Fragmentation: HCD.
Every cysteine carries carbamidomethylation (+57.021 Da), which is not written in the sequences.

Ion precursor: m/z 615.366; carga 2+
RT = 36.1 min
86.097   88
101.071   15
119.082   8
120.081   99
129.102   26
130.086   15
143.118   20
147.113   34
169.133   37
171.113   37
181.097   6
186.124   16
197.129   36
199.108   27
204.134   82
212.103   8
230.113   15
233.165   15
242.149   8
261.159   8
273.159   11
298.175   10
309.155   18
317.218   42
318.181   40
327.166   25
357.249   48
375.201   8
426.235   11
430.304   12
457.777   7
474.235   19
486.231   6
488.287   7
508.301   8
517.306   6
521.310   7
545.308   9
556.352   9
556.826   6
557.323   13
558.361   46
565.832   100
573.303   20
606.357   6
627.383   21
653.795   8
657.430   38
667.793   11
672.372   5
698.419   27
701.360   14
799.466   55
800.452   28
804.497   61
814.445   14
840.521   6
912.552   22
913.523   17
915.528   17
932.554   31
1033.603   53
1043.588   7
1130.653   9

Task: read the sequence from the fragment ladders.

Precursor at m/z 615.366 and 2+, hence neutral mass 1228.717 Da.

Series: y; read from: C-terminus; start: water plus a proton (19.018):
y1 147.113: +128.095 = K
y2 204.134: +57.021 = G
y3 317.218: +113.084 = L/I
y4 430.304: +113.086 = L/I
y(n) 558.361: +128.057 = possibly Q, or A + G
y(n) 657.430: +99.069 = V
y(n) 804.497: +147.067 = F
y(n) 932.554: +128.057 = Q
y(n) 1033.603: +101.049 = T
y(n) 1130.653: +97.050 = P
Gap between the last y ion and the whole peptide (MH+): 99.07 = V

In the b series, reading runs from the N-terminus and begins at a proton (1.007):
b2 197.129: +196.122 = possibly P + V
b3 298.175: +101.046 = T
b4 426.235: +128.060 = Q
b5 573.303: +147.068 = F
b6 672.372: +99.069 = V

That gives VPTQFV[128.057 Da]LLGK; these steps do not settle the rest. Any L could be I.

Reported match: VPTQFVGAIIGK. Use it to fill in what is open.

- GA: calculated 128.059, observed 128.057
Total: 1228.718 Da calculated, 1228.717 Da from the precursor.

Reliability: 0.99
Matched peaks: 86.097 immonium L/I | 101.071 immonium Q | 120.081 immonium F | 129.102 y1-H2O+ | 130.086 y1-NH3+ | 143.118 internal IG-CO | 147.113 y1+ | 169.133 a2+ | 171.113 internal IG | 181.097 internal PT-H2O | 186.124 y2-H2O+ | 197.129 b2+ | 199.108 internal PT | 204.134 y2+ | 212.103 internal TQ-H2O | 230.113 internal TQ | 242.149 internal GAI | 298.175 b3+ | 309.155 internal PTQ-H2O | 317.218 y3+ | 327.166 internal PTQ | 375.201 internal QFV | 426.235 b4+ | 430.304 y4+ | 474.235 internal PTQF | 508.301 y10-H2O++ | 517.306 y10++ | 545.308 a5+ | 556.826 y11-H2O++ | 557.323 y11-NH3++ | 558.361 y6+ | 565.832 y11++ | 573.303 b5+ | 606.357 precursor-H2O++ | 657.430 y7+ | 672.372 b6+ | 804.497 y8+ | 915.528 y9-NH3+ | 932.554 y9+ | 1033.603 y10+ | 1130.653 y11+